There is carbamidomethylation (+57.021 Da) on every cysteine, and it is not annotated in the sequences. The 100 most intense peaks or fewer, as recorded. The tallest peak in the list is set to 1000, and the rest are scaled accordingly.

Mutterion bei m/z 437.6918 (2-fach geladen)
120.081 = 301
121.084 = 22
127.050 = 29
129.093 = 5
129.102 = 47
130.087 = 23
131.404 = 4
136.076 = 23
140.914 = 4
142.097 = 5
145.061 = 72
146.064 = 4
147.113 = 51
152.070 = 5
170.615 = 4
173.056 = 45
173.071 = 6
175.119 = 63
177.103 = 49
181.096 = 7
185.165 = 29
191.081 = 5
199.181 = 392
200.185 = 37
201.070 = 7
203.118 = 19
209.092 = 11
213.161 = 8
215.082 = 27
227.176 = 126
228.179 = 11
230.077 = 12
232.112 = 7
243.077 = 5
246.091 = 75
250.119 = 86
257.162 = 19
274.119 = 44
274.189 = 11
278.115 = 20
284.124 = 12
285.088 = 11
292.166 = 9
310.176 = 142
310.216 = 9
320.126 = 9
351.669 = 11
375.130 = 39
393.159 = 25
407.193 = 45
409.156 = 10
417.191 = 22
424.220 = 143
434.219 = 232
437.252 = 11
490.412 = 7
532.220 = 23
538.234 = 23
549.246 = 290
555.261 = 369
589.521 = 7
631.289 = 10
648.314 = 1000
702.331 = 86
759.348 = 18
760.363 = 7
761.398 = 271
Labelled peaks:
ion	m/z
y4	555.261
immonium F	120.081
y3	424.220
y2	310.176
y5	702.331
a2	145.061
y1	147.113
y1-18	129.102
y3-17	407.193
b2	173.056
int(FMN)	393.159
y4-17	538.234
y1-17	130.087
immonium Y	136.076
immonium F isotope	121.084
y6	759.348
y5(2+)	351.669
int(MNY)	409.156
y2-18	292.166
b3	320.126
a2 isotope	146.064
Peptide: DGFMNYK (0.99)
Mods: none
Monoisotopic mass: 873.3691 Da
Precursor mass error: -0.0 ppm
Matched intensity: 32%
Bond coverage: 6 of 6
Source protein: Trafficking protein particle complex subunit (LOC113506277, A0A7E5WVQ2)
Taxon: Trichoplusia ni
Precursor neutral mass: 873.369 Da

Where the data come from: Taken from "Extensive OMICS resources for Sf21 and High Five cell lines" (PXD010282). Species listed for the study: Spodoptera frugiperda and Trichoplusia ni. Recorded for this sample: strain: High Five; material: cells; extract: tryptic peptides, high pH reversed-phase prefractionated; method: MaxQuant Andromeda peak list, HCD FTMS. The peptides result from digestion with trypsin. Charge deconvolution was applied to those fragments whose charge was readable.